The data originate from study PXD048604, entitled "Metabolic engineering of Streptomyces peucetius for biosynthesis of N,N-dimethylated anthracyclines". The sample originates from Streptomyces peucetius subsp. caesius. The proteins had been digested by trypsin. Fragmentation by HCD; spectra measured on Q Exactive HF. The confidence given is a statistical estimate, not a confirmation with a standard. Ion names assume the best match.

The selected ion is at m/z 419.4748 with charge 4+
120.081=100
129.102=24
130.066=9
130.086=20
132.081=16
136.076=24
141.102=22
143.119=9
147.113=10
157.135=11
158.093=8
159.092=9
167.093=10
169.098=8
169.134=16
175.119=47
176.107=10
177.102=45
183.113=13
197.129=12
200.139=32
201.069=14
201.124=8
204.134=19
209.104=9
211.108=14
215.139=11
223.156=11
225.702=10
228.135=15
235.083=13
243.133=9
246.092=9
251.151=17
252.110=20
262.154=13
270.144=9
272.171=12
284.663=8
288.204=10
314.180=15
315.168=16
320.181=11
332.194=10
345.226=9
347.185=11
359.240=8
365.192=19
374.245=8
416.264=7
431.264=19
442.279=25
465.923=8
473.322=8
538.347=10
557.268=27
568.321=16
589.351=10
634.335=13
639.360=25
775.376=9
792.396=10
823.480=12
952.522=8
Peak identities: no ion series assigned
Candidate: not identified
Measured neutral mass: 1673.870 Da